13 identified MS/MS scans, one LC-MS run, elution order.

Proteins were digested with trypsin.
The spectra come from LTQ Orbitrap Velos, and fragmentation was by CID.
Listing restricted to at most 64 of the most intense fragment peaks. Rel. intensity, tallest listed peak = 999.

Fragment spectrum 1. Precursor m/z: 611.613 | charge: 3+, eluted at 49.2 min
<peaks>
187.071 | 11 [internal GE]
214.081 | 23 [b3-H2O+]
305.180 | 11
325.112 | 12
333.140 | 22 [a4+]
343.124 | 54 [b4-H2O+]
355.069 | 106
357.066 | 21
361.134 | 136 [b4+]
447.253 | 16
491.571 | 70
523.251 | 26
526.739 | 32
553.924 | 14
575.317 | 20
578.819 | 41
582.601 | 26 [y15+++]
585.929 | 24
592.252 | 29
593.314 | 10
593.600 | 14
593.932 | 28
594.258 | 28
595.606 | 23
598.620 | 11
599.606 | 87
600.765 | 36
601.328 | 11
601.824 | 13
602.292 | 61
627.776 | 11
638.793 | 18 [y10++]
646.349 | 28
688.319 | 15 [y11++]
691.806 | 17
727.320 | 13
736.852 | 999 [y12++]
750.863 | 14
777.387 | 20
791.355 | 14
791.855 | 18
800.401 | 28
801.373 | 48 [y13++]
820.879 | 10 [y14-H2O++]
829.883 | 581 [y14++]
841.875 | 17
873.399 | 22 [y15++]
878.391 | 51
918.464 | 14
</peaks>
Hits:
1. SSGEPVEEEYTAEHIR | highly likely
Monoisotopic mass: 1831.8224 Da
Bonds covered: 6 of 15
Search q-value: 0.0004
Measured neutral mass: 1831.817 Da

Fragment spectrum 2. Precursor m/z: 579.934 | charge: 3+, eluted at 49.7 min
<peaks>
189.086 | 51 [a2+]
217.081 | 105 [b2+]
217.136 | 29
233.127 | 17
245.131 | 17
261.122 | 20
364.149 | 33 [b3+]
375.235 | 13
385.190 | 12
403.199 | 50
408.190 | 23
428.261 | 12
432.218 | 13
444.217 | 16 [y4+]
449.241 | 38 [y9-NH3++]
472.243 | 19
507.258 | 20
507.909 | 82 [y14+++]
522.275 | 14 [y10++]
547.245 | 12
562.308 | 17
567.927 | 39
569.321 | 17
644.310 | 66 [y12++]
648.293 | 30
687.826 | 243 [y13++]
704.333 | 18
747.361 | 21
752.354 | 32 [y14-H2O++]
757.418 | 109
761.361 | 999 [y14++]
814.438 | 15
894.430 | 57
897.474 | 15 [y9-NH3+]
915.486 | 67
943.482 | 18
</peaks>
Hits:
1. SEFSDEEAASLKPGDR | highly likely
Monoisotopic mass: 1736.7853 Da
Bonds covered: 5 of 15
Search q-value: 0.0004
Measured neutral mass: 1736.780 Da

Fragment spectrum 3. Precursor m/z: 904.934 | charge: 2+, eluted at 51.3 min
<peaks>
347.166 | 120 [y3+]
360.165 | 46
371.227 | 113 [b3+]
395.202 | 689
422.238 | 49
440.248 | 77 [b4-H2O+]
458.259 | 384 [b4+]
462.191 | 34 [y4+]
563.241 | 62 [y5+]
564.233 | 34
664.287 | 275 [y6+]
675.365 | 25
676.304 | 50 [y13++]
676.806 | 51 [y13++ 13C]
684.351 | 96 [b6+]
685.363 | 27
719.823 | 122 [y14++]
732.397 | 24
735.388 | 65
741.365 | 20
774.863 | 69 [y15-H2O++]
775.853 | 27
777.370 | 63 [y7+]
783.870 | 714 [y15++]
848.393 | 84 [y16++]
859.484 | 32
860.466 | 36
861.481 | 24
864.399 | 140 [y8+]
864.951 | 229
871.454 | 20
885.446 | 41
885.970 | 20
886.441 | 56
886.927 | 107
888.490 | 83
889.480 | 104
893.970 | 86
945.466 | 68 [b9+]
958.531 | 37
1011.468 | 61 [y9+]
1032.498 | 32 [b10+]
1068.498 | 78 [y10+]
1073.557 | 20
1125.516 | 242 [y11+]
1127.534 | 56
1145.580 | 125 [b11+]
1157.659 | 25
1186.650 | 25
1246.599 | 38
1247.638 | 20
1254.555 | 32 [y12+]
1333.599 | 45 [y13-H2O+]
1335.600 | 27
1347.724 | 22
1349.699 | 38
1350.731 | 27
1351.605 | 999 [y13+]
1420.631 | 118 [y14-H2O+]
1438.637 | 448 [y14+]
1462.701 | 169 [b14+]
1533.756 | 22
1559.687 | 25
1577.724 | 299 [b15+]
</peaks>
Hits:
1. IEKSPEGGFSITTDDGR | almost certain
Monoisotopic mass: 1807.8588 Da
Bonds covered: 15 of 16
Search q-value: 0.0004
Measured neutral mass: 1807.853 Da

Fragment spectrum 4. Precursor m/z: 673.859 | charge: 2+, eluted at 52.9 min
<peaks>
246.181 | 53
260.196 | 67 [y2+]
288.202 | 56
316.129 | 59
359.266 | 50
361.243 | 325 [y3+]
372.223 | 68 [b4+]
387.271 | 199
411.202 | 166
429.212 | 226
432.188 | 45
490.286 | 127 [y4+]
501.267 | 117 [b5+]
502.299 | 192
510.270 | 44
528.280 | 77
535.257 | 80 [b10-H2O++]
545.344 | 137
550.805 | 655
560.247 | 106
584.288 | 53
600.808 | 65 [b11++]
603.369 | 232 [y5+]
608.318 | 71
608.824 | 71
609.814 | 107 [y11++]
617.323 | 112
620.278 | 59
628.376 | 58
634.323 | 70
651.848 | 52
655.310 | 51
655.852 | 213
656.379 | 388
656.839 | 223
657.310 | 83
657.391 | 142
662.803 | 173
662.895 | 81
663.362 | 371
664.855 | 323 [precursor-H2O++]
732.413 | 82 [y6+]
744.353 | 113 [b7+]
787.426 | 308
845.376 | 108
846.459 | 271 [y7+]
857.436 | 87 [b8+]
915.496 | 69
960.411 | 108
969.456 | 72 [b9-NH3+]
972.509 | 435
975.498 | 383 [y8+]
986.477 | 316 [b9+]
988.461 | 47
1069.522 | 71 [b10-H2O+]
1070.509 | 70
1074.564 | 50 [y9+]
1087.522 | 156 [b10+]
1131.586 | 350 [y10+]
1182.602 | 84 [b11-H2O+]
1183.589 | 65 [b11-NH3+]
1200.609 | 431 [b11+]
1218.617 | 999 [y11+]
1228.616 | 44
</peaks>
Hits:
1. KSGVENELETLK | almost certain
Monoisotopic mass: 1345.7089 Da
Bonds covered: 11 of 11
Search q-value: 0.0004
Measured neutral mass: 1345.703 Da

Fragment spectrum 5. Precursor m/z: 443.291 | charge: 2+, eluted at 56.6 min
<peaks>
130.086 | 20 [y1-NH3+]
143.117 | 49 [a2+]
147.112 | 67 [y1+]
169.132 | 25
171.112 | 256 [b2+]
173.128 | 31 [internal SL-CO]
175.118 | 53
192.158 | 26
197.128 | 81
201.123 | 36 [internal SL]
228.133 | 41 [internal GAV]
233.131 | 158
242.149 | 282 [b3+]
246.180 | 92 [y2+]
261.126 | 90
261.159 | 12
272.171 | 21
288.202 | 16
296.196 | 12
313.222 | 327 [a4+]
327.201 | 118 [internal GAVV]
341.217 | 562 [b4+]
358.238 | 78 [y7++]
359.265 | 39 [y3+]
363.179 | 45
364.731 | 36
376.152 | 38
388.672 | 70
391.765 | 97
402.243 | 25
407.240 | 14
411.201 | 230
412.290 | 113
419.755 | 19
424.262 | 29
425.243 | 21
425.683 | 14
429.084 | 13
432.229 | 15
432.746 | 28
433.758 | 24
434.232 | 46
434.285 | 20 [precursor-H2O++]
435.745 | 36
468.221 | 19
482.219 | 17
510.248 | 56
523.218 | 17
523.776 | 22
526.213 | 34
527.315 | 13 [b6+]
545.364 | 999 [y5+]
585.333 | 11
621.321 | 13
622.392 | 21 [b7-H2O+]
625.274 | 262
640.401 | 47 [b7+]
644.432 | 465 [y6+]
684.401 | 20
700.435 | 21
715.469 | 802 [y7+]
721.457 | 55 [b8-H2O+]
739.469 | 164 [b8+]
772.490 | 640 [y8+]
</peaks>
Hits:
1. IGAVVSLVK | almost certain
Monoisotopic mass: 884.5695 Da
Bonds covered: 7 of 8
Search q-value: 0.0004
Measured neutral mass: 884.567 Da

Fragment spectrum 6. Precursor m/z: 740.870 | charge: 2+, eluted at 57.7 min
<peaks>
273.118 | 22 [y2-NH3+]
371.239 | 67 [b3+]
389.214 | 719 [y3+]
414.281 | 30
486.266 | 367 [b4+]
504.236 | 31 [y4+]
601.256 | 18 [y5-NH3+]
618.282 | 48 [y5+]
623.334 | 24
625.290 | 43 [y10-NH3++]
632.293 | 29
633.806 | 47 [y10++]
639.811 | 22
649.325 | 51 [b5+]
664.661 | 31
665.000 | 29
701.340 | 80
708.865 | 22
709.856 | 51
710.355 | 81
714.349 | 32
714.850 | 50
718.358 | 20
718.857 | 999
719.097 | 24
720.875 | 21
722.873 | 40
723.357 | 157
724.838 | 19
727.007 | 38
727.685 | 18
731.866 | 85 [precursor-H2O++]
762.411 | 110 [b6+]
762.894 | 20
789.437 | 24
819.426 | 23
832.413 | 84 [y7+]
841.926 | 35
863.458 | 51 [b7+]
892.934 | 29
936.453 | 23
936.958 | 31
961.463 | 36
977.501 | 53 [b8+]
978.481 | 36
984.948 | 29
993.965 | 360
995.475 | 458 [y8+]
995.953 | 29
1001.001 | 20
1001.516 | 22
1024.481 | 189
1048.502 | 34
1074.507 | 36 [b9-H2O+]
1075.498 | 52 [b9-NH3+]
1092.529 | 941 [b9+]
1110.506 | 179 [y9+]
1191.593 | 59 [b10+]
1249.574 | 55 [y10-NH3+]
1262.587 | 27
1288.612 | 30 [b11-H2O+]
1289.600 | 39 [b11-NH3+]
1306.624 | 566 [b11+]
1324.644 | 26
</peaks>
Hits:
1. TIRDYLTNDVDR | almost certain
Monoisotopic mass: 1479.7318 Da
Bonds covered: 10 of 11
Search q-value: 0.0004
Measured neutral mass: 1479.725 Da

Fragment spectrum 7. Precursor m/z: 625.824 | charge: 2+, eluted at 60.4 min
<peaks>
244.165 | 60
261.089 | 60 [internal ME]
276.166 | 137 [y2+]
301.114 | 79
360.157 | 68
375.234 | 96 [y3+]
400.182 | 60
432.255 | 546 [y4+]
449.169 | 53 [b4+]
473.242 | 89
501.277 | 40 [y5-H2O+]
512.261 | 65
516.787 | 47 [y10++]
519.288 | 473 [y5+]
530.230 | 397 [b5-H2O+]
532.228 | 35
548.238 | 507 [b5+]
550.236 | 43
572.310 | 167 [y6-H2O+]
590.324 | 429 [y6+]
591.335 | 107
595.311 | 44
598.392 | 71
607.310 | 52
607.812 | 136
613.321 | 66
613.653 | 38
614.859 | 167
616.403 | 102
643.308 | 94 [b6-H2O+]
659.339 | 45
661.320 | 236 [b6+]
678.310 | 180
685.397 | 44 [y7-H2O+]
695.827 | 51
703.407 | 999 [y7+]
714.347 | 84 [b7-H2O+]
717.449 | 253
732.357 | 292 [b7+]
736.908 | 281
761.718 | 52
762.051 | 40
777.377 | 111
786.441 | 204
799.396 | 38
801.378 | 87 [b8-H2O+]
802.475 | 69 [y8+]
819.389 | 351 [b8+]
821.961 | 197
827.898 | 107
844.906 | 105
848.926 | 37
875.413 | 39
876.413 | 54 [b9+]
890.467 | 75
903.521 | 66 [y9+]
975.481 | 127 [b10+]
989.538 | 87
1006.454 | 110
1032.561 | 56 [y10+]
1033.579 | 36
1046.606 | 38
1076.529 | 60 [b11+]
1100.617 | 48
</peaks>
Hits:
1. SMETVIASGVTR | almost certain
Monoisotopic mass: 1249.6336 Da
Bonds covered: 10 of 11
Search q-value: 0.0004
Measured neutral mass: 1249.633 Da

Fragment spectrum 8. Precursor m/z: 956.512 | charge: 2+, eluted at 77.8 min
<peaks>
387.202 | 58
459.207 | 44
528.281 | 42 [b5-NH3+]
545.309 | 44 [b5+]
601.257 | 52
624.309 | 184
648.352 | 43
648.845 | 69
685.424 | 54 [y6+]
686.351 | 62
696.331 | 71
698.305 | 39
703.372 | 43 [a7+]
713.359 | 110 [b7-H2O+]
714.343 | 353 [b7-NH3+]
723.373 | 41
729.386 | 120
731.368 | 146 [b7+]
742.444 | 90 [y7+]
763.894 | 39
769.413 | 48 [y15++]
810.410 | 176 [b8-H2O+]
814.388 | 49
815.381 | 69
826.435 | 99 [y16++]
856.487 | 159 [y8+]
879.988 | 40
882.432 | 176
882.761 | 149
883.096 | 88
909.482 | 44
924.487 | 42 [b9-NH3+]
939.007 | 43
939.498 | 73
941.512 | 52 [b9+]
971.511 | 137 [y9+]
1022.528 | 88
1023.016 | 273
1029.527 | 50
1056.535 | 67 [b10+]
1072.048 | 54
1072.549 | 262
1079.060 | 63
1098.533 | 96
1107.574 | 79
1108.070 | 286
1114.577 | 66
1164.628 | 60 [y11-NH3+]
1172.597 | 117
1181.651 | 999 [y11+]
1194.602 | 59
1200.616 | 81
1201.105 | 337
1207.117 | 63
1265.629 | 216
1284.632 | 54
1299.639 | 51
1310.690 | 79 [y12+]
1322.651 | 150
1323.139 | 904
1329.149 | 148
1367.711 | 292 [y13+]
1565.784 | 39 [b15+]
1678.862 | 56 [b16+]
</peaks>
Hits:
1. IFNGLGEPIDNGPQLLSK | almost certain
Monoisotopic mass: 1911.0102 Da
Bonds covered: 11 of 17
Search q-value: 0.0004
Measured neutral mass: 1911.009 Da

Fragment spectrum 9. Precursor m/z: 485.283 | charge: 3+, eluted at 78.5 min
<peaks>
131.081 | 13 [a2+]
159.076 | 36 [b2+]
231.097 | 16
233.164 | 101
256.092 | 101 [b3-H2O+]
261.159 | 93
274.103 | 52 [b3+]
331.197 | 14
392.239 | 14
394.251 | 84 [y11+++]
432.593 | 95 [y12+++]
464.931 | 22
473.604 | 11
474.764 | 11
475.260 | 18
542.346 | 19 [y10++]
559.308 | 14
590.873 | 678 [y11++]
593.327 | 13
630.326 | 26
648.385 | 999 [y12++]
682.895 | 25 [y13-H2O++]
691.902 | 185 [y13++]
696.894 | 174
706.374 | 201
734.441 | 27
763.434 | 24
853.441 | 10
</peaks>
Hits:
1. ASDPAVVAVLDKLR | highly likely
Monoisotopic mass: 1452.8300 Da
Bonds covered: 4 of 13
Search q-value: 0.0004
Measured neutral mass: 1452.827 Da

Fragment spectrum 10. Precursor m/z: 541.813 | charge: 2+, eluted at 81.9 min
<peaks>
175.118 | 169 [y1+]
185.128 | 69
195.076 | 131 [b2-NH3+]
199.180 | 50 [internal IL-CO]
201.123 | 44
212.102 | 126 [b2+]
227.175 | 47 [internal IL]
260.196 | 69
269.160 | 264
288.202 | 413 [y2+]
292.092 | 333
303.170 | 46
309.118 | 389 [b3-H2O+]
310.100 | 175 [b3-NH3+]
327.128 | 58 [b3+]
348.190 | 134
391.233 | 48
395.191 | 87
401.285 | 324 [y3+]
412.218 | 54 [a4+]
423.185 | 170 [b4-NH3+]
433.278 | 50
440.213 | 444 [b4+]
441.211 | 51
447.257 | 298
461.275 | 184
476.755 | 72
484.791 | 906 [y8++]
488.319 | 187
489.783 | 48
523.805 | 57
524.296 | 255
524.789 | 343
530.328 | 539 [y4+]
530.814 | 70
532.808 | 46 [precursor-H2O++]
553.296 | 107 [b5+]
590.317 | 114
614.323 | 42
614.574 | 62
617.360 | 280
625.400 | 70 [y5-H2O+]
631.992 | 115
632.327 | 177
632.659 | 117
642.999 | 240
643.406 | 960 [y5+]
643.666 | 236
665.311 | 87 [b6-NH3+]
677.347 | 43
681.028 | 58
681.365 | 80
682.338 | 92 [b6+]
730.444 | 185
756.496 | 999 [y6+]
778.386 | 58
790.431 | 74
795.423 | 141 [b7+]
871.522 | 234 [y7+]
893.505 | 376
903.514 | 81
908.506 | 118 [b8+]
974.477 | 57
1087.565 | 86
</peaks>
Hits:
1. NPDILELIR | almost certain
Monoisotopic mass: 1081.6132 Da
Bonds covered: 8 of 8
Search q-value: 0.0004
Measured neutral mass: 1081.611 Da

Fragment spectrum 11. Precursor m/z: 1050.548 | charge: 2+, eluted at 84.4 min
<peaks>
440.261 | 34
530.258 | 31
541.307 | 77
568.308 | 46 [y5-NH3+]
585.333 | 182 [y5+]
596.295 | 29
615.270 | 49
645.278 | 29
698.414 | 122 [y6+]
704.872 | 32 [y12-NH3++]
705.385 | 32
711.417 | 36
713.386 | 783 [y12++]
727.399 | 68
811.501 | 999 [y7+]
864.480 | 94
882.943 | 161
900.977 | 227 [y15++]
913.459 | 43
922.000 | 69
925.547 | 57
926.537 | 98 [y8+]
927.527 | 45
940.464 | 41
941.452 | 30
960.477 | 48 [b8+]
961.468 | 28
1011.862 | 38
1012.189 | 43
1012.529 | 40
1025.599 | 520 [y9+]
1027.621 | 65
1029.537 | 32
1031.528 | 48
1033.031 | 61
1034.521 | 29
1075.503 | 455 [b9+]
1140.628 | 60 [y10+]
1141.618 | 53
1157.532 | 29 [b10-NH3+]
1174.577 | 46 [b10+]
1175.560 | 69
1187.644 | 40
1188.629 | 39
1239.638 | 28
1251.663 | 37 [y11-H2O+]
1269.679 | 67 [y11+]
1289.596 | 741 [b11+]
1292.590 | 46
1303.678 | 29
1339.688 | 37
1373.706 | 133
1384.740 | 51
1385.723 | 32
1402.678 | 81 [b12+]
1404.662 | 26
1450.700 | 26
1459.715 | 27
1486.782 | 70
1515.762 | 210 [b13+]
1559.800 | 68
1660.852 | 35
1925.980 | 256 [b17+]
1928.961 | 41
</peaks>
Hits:
1. AVELFDREDVDILPVVDR | almost certain
Monoisotopic mass: 2099.0899 Da
Bonds covered: 10 of 17
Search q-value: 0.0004
Measured neutral mass: 2099.081 Da

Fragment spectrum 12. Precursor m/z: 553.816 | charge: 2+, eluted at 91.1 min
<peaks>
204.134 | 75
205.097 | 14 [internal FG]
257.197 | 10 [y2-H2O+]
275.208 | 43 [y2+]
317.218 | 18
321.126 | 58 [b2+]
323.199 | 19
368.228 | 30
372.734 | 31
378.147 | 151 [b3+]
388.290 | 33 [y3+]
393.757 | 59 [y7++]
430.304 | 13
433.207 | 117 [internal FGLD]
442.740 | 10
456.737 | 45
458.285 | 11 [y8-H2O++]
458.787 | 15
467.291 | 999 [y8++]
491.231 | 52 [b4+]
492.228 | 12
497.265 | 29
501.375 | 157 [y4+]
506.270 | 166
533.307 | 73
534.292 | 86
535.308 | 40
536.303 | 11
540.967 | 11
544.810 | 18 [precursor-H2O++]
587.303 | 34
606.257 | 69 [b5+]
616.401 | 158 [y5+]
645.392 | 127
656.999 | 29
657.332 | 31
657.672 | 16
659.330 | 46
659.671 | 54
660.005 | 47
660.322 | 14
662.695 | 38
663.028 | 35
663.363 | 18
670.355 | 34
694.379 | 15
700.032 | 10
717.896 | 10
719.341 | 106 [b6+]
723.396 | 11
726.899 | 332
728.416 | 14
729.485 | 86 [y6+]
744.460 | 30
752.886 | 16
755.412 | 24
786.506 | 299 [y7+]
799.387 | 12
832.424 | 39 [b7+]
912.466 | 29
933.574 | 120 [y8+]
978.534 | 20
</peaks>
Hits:
1. (ac)-MFGLDILKK | almost certain
Monoisotopic mass: 1105.6206 Da
Bonds covered: 7 of 8
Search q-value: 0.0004
Measured neutral mass: 1105.617 Da

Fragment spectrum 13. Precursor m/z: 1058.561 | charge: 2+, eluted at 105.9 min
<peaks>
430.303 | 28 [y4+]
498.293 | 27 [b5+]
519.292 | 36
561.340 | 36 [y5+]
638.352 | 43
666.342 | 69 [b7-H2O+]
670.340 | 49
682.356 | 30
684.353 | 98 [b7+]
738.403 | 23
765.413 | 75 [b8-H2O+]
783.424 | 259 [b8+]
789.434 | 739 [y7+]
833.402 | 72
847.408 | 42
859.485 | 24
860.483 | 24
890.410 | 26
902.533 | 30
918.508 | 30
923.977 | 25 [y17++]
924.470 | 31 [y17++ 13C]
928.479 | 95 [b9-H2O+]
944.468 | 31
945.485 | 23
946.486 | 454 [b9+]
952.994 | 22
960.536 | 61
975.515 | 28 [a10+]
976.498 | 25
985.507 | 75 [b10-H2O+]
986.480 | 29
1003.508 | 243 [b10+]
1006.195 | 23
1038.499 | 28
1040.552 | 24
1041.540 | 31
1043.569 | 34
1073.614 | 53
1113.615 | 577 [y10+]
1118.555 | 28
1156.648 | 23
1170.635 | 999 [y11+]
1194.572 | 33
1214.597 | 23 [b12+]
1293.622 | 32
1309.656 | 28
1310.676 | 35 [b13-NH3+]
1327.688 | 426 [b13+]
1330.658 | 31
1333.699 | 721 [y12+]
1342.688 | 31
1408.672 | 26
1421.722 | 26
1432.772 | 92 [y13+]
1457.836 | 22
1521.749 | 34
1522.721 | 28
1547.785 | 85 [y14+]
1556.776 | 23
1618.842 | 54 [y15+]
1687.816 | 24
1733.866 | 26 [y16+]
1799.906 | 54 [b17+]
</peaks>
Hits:
1. VGILDADVYGPNIPMMLGIK | almost certain
Monoisotopic mass: 2115.1108 Da
Bonds covered: 13 of 19
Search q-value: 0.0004
Measured neutral mass: 2115.107 Da